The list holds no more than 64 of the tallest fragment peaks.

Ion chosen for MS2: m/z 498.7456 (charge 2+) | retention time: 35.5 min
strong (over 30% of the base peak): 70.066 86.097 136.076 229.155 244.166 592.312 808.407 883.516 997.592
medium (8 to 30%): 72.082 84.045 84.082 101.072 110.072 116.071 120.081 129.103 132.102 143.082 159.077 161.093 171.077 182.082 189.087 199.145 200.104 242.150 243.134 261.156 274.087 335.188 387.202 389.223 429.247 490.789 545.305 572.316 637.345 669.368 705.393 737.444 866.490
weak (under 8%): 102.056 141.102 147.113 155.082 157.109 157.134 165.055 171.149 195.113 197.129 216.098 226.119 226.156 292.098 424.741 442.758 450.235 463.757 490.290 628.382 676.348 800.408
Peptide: STCIYGGAPK
Assignment confidence: near certain
Modifications: none; Formula: C43H69N11O14S; Intensity explained: 43%; Cleavages seen: 6 of 9; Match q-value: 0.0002; Neutral mass: 995.477 Da; Residues the ladder does not order: S1-T2, G6-A8
Matched peaks:
imm P	70.07
imm K-NH3	84.08
imm L/I	86.10
y1-H2O	129.10
imm Y	136.08
y1	147.11
a2	161.09
b2-H2O	171.08
b2	189.09
internal GAP	226.12
y2-H2O	226.16
y2	244.17
b3-H2O	274.09
b3	292.10
y5	429.25
y6	592.31
y7	705.39
y8	808.41

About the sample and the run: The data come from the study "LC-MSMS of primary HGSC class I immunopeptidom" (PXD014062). Derived from Homo sapiens. The sample: material: ovarian tumor tissue; clinical group: high-grade serous ovarian carcinoma; extract: MHC class I immunoprecipitated peptides (W6/32). Keep in mind that nobody digested this sample with a protease before measuring it. The data come from Q Exactive HF.